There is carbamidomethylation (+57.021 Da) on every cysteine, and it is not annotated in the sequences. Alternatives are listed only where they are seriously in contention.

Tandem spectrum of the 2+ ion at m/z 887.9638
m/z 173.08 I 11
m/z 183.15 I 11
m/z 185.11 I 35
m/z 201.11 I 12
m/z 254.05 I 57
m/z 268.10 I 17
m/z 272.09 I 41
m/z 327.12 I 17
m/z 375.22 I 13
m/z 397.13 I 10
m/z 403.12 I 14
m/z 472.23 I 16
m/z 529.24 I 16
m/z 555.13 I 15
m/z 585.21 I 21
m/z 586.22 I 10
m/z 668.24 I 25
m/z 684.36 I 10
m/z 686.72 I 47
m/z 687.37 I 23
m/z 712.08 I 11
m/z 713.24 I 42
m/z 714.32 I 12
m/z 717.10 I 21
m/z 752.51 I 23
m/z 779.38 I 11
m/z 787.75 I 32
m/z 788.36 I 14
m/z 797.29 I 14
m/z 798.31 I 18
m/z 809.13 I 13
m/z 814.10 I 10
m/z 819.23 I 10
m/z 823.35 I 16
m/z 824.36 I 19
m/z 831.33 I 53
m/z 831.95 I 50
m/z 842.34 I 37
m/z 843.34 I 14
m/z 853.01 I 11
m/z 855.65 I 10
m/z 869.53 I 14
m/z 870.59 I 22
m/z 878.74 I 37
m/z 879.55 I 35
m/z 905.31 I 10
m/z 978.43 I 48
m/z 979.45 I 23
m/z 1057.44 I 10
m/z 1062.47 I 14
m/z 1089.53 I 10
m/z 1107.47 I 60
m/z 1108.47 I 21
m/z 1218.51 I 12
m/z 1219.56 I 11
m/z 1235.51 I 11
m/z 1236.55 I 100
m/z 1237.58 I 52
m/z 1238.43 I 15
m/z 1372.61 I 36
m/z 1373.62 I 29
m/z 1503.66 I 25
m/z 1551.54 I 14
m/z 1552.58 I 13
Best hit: ISAMK[Label:13C(6)15N(2)]EEK[Label:13C(6)15N(2)]EQLSAER[Label:13C(6)15N(4)], probability 0.99
Modifications: a heavy SILAC label on K5, a heavy SILAC label on K8 and a heavy SILAC label on R15
Chemical formula: C54[13C]18H125N13[15N]8O27S
Calculated monoisotopic mass: 1773.9141 Da
Explained intensity: 67%
Backbone bonds with an ion: 12 of 14
Organism: Homo sapiens
Observed mass: 1773.913 Da
Residues the ladder does not order: S12-E14
Identified fragments:
185.11,y1
472.23,y4
585.21,y5
713.24,y6
842.34,y7
978.43,y8
1107.47,y9
1236.55,y10
1372.61,y11
686.72,y11(2+)
1503.66,y12
752.51,y12(2+)
787.75,y13(2+)
831.33,y14(2+)
201.11,b2
272.09,b3
403.12,b4
668.24,b6
797.29,b7
1062.47,b9
824.36,y7-H2O
1089.53,y9-H2O
1218.51,y10-H2O
183.15,b2-H2O
254.05,b3-H2O
173.08,a2
878.74,parent-H2O(2+)
586.22,y5+i
714.32,y6+i
843.34,y7+i
979.45,y8+i
1108.47,y9+i
1219.56,y10-H2O+i
1237.58,y10+i

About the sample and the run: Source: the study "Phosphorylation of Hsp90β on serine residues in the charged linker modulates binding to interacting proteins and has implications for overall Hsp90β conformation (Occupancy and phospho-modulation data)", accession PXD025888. The analysed material came from Homo sapiens. MS used: Orbitrap Fusion. Expect fragment mass errors of up to 0.5 m/z.